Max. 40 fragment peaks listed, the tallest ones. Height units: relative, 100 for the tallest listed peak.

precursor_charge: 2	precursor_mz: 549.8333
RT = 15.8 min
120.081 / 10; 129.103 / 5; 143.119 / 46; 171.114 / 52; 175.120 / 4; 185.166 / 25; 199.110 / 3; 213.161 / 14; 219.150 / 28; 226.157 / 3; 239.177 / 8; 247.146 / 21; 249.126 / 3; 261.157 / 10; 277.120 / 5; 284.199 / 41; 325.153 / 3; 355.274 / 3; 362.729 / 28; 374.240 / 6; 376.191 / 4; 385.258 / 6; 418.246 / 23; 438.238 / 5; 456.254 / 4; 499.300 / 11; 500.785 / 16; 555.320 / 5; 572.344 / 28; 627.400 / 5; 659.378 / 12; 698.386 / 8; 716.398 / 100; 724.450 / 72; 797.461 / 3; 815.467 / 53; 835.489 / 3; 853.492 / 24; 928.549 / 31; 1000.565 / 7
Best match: AVLVGSPTINK
Match probability: 0.99
Mods: none
Elemental formula: C49H87N13O15
Matched intensity: 60%
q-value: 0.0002
Protein: Anaerobic nitric oxide reductase flavorubredoxin (DEACI_1566, A0A8S0WYQ5)
Protein positions: 305-315
Measured neutral mass: 1097.652 Da
Order taken from the database: A1-V2, P7-T8, N10-K11
Assignments: 716.398 [y7], 815.467 [y8], 171.114 [b2], 143.119 [a2], 284.199 [b3], 928.549 [y9], 572.344 [y5], 185.166 [int VL-CO], 213.161 [int VL], 659.378 [y6], 261.157 [y2], 698.386 [y7-H2O], 374.240 [y3], 555.320 [y5-NH3], 129.103 [y1-H2O], 797.461 [y8-H2O], 199.110 [int PT]
Probably mixed in: VFEPKNPLR (2+), giving 175.120 [y1], 247.146 [b2], 376.191 [b3], 385.258 [y3], 499.300 [y4], 627.400 [y5], 724.450 [y6], 853.492 [y7], 1000.565 [y8]

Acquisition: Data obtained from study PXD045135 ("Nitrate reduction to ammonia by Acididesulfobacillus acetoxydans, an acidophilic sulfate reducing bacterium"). The sample is from Acididesulfobacillus acetoxydans. Sample details: strain: DSM 29876; material: cells; medium: anoxic basal medium with glycerol and yeast extract; time: mid-exponential phase; treatment: sulfate as electron acceptor (20 mM sulfate). Protease: trypsin. The instrument was Orbitrap Exploris 480, and the fragmentation method was HCD.